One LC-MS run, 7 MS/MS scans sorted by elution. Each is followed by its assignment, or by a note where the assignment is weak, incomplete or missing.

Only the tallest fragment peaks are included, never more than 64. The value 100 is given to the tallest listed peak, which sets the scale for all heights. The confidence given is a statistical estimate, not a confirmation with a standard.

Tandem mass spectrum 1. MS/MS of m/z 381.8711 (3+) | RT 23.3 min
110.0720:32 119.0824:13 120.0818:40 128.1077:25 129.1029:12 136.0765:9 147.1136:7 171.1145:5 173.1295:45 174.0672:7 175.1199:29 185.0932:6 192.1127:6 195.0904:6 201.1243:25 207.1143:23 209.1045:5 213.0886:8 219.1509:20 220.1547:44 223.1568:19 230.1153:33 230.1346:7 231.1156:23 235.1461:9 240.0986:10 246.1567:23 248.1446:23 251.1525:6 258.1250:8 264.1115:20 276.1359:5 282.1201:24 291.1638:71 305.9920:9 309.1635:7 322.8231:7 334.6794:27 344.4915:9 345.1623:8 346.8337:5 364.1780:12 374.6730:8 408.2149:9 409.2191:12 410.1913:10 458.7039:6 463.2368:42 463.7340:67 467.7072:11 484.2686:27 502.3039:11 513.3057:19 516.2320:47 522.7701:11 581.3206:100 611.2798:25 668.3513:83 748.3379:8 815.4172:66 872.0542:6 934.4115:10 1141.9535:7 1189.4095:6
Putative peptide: VTQFSPTHAR, probability 0.99
Fragment ions: y5 at 581.3206, y6 at 668.3513, y5^2+ at 291.1638, y8-17^2+ at 463.7340, y7 at 815.4172, a2 at 173.1295, y8-18^2+ at 463.2368, imm(F) at 120.0818, int. TQ at 230.1153, imm(H) at 110.0720, y1 at 175.1199, y6^2+ at 334.6794, y4 at 484.2686, b2 at 201.1243, y2 at 246.1567, y9^2+ at 522.7701, y7^2+ at 408.2149, int. SP at 185.0932, y3^2+ at 192.1127, int. QF at 276.1359, int. HA at 209.1045

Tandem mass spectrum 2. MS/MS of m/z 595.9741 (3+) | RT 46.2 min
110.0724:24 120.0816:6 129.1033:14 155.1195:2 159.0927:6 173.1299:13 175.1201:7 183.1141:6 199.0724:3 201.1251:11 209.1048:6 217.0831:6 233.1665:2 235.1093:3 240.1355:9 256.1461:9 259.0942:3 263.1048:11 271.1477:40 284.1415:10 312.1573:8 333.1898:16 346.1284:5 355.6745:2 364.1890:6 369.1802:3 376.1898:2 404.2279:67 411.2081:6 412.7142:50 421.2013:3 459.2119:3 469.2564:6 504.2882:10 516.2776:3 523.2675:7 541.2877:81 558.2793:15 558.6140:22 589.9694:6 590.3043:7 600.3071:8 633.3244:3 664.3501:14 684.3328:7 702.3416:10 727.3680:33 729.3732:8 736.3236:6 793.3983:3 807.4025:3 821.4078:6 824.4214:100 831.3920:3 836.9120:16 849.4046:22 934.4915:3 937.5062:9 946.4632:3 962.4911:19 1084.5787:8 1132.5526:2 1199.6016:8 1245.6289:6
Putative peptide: LSEEKDFLPWHAASR, probability 0.99
Fragment ions: y7 at 824.4214, y5 at 541.2877, y4 at 404.2279, y7^2+ at 412.7142, y5^2+ at 271.1477, y6 at 727.3680, imm(H) at 110.0724, y14^3+ isotope at 558.6140, b7 at 849.4046, b8 at 962.4911, y14^2+ at 836.9120, y3 at 333.1898, y14^3+ at 558.2793, y11^2+ at 664.3501, a2 at 173.1299, int. DF at 263.1048, b2 at 201.1251, b6 at 702.3416, int. KDFL at 504.2882, int. PW at 284.1415, y8 at 937.5062, int. PW-28 at 256.1461, y10 at 1199.6016, b3-18 at 312.1573, y10^2+ at 600.3071, y9 at 1084.5787, precursor-18^3+ isotope at 590.3043, y1 at 175.1201, y6^2+ at 364.1890, b2-18 at 183.1141, a7 at 821.4078, imm(F) at 120.0816, b10 at 1245.6289, imm(W) at 159.0927, precursor-18^3+ at 589.9694, int. HA at 209.1048, int. SE at 217.0831, y8^2+ at 469.2564, int. SEE at 346.1284, int. DF-28 at 235.1093, b4 at 459.2119, int. EE at 259.0942, a8 at 934.4915, int. PWH at 421.2013, b7-18 at 831.3920, y13^2+ at 793.3983, y7-17 at 807.4025, int. SE-18 at 199.0724, int. DFL at 376.1898, y6-17^2+ at 355.6745

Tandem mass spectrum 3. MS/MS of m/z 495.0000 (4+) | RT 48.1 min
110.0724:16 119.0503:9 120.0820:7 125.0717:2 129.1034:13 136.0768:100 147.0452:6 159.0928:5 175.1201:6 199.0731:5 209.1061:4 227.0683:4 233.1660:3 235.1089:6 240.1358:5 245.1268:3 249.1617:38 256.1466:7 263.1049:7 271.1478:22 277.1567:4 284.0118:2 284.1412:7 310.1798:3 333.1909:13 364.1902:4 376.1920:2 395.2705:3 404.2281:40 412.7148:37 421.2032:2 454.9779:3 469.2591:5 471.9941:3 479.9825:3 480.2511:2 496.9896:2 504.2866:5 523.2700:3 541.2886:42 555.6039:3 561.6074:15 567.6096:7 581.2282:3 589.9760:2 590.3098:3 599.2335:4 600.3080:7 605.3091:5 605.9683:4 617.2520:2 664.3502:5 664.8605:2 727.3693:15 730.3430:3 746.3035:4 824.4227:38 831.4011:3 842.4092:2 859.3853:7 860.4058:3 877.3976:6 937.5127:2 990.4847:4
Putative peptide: [Carbamyl]-N[Deamidated]PGPWPIHPLPWHAASR, probability 0.80 / [Carbamyl]-NPGPWPIHPLPWHAASR isolated at M+1, probability 0.10
The extra dalton could be deamidation or an isotope peak.
Fragment ions (top candidate): y5 at 541.2886, y4 at 404.2281, y7 at 824.4227, y7^2+ at 412.7148, y5^2+ at 271.1478, imm(H) at 110.0724, y6 at 727.3693, y3 at 333.1909, int. PW at 284.1412, int. PW-28 at 256.1466, y1 at 175.1201, imm(W) at 159.0928, y8^2+ at 469.2591, y6^2+ at 364.1902, int. HA at 209.1061, y2-17 at 245.1268, y8 at 937.5127, int. PWH at 421.2032

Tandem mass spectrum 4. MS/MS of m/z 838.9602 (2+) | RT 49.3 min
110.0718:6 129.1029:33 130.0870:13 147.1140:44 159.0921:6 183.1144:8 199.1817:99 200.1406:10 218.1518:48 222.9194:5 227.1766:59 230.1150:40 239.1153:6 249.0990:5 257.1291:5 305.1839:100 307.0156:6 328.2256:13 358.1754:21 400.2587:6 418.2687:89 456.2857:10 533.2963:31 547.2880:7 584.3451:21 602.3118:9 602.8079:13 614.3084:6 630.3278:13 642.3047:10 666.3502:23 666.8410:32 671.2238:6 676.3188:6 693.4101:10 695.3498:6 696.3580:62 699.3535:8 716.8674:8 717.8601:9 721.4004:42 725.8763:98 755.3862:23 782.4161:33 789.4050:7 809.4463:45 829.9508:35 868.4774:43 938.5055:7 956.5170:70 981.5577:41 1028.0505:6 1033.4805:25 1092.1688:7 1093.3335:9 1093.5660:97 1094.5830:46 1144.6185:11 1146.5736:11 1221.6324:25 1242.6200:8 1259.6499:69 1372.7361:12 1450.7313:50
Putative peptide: IITQQHFIYDISAK, probability 0.99
Fragment ions: y3 at 305.1839, a2 at 199.1817, y12^2+ at 725.8763, y9 at 1093.5660, y4 at 418.2687, y8 at 956.5170, b10 at 1259.6499, y6 at 696.3580, b2 at 227.1766, y12 at 1450.7313, y2 at 218.1518, y7 at 809.4463, y1 at 147.1140, b7 at 868.4774, b6 at 721.4004, b8 at 981.5577, int. TQ at 230.1150, precursor-18^2+ at 829.9508, y1-18 at 129.1029, y13^2+ at 782.4161, y11-17^2+ at 666.8410, y5 at 533.2963, y10 at 1221.6324, y11-18^2+ at 666.3502, int. TQQ at 358.1754, b5 at 584.3451, y1-17 at 130.0870, y10-17^2+ at 602.8079, b10^2+ at 630.3278, b3 at 328.2256, b11 at 1372.7361, b9 at 1144.6185, y2-18 at 200.1406, b4 at 456.2857, a6 at 693.4101, y10-18^2+ at 602.3118, y12-18^2+ at 716.8674, b10-17 at 1242.6200, y9^2+ at 547.2880, y8-18 at 938.5055, y4-18 at 400.2587, imm(H) at 110.0718

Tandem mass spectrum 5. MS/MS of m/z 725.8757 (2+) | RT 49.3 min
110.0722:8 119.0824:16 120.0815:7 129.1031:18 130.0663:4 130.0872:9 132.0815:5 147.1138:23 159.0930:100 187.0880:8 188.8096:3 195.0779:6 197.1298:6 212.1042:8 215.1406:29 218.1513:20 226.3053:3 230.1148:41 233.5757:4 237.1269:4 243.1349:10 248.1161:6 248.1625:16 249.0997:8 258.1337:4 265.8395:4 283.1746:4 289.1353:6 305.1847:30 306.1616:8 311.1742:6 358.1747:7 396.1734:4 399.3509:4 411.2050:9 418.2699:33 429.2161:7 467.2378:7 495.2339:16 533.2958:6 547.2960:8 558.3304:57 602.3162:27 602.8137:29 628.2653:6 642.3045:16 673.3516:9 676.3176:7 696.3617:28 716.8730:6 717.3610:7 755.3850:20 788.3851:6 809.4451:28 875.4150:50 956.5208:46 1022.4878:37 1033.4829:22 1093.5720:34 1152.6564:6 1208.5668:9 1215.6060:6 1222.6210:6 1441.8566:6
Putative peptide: TQQHFIYDISAK, probability 0.99
Fragment ions: y8 at 956.5208, b2 at 230.1148, y9 at 1093.5720, y4 at 418.2699, y3 at 305.1847, y10-17^2+ at 602.8137, y7 at 809.4451, y6 at 696.3617, y10-18^2+ at 602.3162, y1 at 147.1138, b8 at 1033.4829, y2 at 218.1513, b6 at 755.3850, y1-18 at 129.1031, b5 at 642.3045, b4 at 495.2339, y1-17 at 130.0872, b2-18 at 212.1042, y9^2+ at 547.2960, imm(H) at 110.0722, b3 at 358.1747, imm(F) at 120.0815, precursor-17^2+ at 717.3610, a4 at 467.2378, y5 at 533.2958, precursor-18^2+ at 716.8730

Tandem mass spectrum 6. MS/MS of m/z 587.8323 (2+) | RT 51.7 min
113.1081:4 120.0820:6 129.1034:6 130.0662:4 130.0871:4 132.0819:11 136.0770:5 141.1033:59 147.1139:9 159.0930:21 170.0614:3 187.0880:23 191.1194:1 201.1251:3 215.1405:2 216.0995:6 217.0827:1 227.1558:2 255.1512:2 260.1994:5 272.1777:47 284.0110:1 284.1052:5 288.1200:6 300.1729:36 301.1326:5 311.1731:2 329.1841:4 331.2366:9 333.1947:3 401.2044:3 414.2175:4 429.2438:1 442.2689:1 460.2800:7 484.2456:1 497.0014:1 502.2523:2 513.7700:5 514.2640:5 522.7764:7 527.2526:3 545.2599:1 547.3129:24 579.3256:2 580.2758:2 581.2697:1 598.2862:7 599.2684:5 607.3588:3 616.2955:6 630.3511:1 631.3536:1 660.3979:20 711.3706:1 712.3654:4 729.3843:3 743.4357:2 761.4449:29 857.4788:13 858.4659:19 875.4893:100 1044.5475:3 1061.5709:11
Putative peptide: LWNTLSEALK, probability 0.99
Fragment ions: y8 at 875.4893, a2 at 272.1777, b2 at 300.1729, y7 at 761.4449, y5 at 547.3129, imm(W) at 159.0930, y6 at 660.3979, y8-17 at 858.4659, y8-18 at 857.4788, y9 at 1061.5709, y1 at 147.1139, y3 at 331.2366, y4 at 460.2800, y9-17^2+ at 522.7764, y1-18 at 129.1034, int. NT at 216.0995, int. SEA at 288.1200, int. WN at 301.1326, y2 at 260.1994, y1-17 at 130.0871, b3 at 414.2175, int. NTL at 329.1841, y9-17 at 1044.5475, int. LS at 201.1251, int. LSEA at 401.2044, int. NTL-18 at 311.1731, y7-18 at 743.4357, int. TL at 215.1405, y4-18 at 442.2689, y8-18^2+ at 429.2438, int. SE at 217.0827

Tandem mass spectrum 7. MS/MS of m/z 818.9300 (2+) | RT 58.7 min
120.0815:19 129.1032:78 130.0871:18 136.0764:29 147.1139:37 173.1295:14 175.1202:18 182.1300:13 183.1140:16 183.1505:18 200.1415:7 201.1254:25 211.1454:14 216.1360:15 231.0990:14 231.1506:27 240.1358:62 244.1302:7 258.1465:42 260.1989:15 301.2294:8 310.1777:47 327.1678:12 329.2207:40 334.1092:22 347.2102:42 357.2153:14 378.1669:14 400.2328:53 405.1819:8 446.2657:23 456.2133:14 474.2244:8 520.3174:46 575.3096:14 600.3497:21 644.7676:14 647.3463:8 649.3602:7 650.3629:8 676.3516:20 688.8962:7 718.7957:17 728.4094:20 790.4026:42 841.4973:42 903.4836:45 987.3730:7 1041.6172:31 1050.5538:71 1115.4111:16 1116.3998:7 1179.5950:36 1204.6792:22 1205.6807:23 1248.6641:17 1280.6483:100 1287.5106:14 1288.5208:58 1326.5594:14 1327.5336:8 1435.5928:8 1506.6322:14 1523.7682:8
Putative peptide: ISGVTEFLNTEGELK, probability 0.99
Fragment ions: y11 at 1280.6483, y1-18 at 129.1032, y9 at 1050.5538, b3-18 at 240.1358, y8 at 903.4836, b3 at 258.1465, y7 at 790.4026, a4 at 329.2207, y1 at 147.1139, y10 at 1179.5950, b2 at 201.1254, y4 at 446.2657, y6 at 676.3516, imm(F) at 120.0815, y1-17 at 130.0871, b2-18 at 183.1140, y2 at 260.1989, b4 at 357.2153, a2 at 173.1295, y5 at 575.3096, int. TEF at 378.1669, y14 at 1523.7682, int. SGV at 244.1302

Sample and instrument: Origin (species): Homo sapiens. The fragments were produced by HCD.